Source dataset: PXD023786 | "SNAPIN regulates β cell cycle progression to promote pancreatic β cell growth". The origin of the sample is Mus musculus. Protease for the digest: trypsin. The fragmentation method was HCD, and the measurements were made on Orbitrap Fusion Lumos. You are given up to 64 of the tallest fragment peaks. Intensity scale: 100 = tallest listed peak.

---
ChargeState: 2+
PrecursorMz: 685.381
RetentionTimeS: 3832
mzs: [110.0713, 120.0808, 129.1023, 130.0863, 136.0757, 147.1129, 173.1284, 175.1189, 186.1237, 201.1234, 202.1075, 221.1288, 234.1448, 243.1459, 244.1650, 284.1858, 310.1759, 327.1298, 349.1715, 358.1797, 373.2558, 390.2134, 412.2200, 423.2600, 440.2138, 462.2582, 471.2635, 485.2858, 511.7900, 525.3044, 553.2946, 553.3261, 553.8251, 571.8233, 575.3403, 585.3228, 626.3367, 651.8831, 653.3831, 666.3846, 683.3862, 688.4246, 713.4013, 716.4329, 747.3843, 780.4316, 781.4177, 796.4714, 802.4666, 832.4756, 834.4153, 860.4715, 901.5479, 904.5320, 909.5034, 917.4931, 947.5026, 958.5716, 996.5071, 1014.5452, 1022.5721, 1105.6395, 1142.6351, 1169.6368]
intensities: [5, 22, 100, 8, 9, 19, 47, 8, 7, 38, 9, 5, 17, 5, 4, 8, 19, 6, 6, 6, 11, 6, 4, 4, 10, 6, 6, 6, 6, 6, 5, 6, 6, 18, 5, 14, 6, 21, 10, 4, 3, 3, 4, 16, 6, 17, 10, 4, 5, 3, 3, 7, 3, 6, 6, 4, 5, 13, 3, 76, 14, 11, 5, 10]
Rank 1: SLFGGKPM(ox)IIYK, near certain, 98%
Chemical formula: C65H104N14O16S
Calculated mass: 1368.7475 Da
Species: Mus musculus
Stretches of unproven order: S1-L2, G4-K6
Interpreted peaks: 129.1023 -> y1-H2O | 173.1284 -> a2 | 201.1234 -> b2 | 120.0808 -> imm F | 147.1129 -> y1 | 310.1759 -> y2 | 780.4316 -> y6 | 716.4329 -> y6-CH4SO | 1022.5721 -> y9 | 585.3228 -> y10^2+ | 958.5716 -> y9-CH4SO | 1105.6395 -> y10-CH4SO | 1169.6368 -> y10 | 653.3831 -> parent-CH4SO^2+ | 136.0757 -> imm Y | 130.0863 -> y1-NH3 | 511.7900 -> y9^2+ | 553.8251 -> y10-CH4SO^2+ iso1 | 471.2635 -> internal-PM(ox)II | 358.1797 -> internal-PM(ox)I | 553.3261 -> y10-CH4SO^2+ | 390.2134 -> internal-FGGK | 947.5026 -> b9 | 243.1459 -> internal-GGK | 423.2600 -> y3 | 901.5479 -> y8-CH4SO | 683.3862 -> y5 | 834.4153 -> b8